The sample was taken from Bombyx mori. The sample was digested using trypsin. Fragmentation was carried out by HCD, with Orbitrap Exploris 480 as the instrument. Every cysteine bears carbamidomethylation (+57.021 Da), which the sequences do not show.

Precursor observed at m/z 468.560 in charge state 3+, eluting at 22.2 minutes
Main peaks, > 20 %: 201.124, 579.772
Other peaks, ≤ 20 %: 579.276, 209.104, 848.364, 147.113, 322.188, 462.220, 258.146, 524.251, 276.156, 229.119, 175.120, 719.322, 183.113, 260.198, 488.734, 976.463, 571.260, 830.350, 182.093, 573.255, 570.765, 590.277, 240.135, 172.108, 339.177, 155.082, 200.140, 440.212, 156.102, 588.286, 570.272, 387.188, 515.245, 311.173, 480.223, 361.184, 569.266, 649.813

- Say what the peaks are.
  147.113 [y1] | 276.156 [y2] | 462.220 [y4] | 590.277 [y5] | 719.322 [y6] | 848.364 [y7] | 976.463 [y8] | 488.734 [y8++] | 524.251 [y9++] | 588.286 [y10++] | 229.119 [b2] | 258.146 [y2-H2O] | 387.188 [y3-H2O] | 573.255 [y5-NH3] | 830.350 [y7-H2O] | 480.223 [y8-NH3++] | 515.245 [y9-H2O++] | 579.276 [y10-H2O++] | 579.772 [y10-NH3++] | 201.124 [a2] | 200.140 [internal AK]

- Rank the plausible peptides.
  1. DLQAKEEQGEEK: 0.99

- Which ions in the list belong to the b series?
  b2.